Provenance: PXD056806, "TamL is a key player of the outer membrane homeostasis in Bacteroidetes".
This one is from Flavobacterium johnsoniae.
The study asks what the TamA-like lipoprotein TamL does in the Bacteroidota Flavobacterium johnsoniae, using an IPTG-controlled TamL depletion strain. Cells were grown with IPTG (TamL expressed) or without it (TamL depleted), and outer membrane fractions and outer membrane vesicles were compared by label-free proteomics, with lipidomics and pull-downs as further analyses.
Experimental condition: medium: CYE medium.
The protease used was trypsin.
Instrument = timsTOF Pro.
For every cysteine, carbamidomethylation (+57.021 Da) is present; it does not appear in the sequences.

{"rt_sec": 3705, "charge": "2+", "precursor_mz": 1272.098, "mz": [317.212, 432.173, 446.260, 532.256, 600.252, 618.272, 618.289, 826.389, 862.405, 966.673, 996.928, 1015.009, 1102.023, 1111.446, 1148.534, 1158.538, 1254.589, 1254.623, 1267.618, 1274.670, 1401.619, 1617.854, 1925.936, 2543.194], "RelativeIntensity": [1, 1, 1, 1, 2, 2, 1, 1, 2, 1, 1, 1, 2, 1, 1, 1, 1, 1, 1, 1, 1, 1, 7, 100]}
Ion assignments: 446.260 = y4; 1267.618 = y11; 1925.936 = y17; 1158.538 = y21^2; 618.272 = b6; 862.405 = b8 +PF; 1148.534 = b11 +GTQ; 600.252 = b6-H2O; 2543.194 = prec
Proposed peptide: NIDSSTPFGTQQNLNTESYEGIK - probable
Formula: C108H167N29O42
Calculated mass: 2542.1823 Da
Intensity explained: 86%
Bonds covered: 6 of 22
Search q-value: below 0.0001
Protein match: Glutamate synthase domain-containing protein 2 (SAMN05444388_105155, A0A1M5NX10)
Species: Flavobacterium johnsoniae
Neutral mass: 2542.181 Da
Order not shown by the fragments: N1-I2, D3-T6, P7-F8, G9-Q11, N13-Y19, E20-K23